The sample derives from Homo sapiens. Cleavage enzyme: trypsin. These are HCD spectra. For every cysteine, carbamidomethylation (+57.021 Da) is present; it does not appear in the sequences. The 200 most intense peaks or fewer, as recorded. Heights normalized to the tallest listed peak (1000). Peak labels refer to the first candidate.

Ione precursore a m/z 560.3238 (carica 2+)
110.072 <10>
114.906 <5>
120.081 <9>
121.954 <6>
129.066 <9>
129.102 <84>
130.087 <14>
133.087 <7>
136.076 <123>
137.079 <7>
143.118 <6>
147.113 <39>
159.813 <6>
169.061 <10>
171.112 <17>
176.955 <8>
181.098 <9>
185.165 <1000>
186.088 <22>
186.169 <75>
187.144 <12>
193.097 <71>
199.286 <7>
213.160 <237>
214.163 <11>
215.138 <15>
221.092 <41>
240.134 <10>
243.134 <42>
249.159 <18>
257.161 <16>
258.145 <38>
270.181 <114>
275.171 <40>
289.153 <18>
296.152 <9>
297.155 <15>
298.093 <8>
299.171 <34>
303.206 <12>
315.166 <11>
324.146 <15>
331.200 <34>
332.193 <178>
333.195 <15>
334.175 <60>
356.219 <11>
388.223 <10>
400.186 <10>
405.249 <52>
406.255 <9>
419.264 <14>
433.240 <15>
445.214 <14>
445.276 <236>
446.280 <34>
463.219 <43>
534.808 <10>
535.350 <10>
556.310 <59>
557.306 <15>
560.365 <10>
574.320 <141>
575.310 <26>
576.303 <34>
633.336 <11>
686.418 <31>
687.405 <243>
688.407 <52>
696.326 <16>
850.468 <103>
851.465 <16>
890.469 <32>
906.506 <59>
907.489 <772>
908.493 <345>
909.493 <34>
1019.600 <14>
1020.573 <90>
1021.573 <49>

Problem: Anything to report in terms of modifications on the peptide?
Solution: Yes. The peptide carries the following: deamidation on Q6.

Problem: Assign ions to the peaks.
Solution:
- 185.17: a2+
- 907.49: y8+
- 908.49: y8+ isotope
- 687.41: y6+
- 213.16: b2+
- 445.28: y4+
- 332.19: y3+
- 574.32: y5+
- 136.08: Imm-Y
- 270.18: b3+
- 850.47: y7+
- 1020.57: y9+
- 129.10: y1-H2O+
- 186.17: a2+ isotope
- 193.10: internal GY-CO
- 334.18: internal LGY
- 405.25: a4+
- 688.41: y6+ isotope
- 1021.57: y9+ isotope
- 463.22: internal GYIQ[Deamidated]
- 243.13: internal IQ[Deamidated]
- 221.09: internal GY
- 275.17: y2+
- 147.11: y1+
- 258.15: y2-NH3+
- 299.17: internal LGQ
- 909.49: y8+ 2nd isotope
- 446.28: y4+ isotope
- 890.47: y8-NH3+
- 186.09: internal GQ
- 171.11: internal LG
- 257.16: y2-H2O+
- 851.47: y7+ isotope
- 333.20: y3+ isotope
- 215.14: internal IQ[Deamidated]-CO
- 433.24: b4+
- 130.09: y1-NH3+
- 315.17: y3-NH3+
- 214.16: b2+ isotope
- 356.22: internal IQ[Deamidated]L
- 406.26: a4+ isotope
- 137.08: Imm-Y isotope
- 143.12: internal LG-CO

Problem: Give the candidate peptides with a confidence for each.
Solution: VLGYIQ[Deamidated]LGQK [99%]